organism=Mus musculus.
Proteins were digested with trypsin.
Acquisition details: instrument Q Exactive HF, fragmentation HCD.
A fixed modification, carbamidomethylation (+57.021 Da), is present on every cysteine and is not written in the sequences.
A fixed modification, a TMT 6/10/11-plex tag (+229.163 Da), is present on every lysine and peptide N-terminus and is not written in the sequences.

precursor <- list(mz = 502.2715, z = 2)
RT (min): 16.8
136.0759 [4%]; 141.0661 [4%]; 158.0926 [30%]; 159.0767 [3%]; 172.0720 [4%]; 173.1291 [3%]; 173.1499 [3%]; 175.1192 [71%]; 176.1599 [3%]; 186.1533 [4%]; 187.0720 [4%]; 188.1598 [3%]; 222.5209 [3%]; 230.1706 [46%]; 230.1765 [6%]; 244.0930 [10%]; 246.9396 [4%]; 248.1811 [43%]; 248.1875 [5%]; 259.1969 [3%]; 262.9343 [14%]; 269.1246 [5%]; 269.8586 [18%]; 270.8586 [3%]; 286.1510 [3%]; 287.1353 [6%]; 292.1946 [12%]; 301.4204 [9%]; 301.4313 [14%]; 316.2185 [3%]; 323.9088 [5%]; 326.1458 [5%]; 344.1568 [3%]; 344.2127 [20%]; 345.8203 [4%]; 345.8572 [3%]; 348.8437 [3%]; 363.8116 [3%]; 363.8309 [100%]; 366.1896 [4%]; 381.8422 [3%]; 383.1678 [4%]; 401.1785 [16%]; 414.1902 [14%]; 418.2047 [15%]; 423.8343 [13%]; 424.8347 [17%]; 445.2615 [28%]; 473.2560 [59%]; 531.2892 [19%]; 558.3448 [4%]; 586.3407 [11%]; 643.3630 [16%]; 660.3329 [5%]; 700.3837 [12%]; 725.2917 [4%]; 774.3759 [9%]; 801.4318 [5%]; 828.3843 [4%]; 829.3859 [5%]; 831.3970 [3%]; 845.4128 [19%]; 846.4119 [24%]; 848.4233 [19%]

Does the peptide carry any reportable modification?
Nope.

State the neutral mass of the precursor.
The m/z less the proton mass (1.00728), all multiplied by 2, is 1002.528 Da.

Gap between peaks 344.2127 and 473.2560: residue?
The gap is 129.0433, which matches glutamate (E), residue mass 129.0426.

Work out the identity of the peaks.
y_1 at 175.1192; y_4 at 418.2047; y_5 at 531.2892; y_6 at 660.3329; b_1 at 344.2127; b_2 at 473.2560; b_3 at 586.3407; b_4 at 643.3630; b_5 at 700.3837; y_1-NH3 at 158.0926; y_2-H2O at 286.1510; y_2-NH3 at 287.1353; y_3-NH3 at 344.1568; y_4-NH3 at 401.1785; a_1 at 316.2185; a_2 at 445.2615; a_3 at 558.3448; internal-GGE at 244.0930; cleaved tag at 230.1706

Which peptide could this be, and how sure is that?
NEIGGER
Assignment confidence: secure, 99%

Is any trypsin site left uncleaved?
It has none.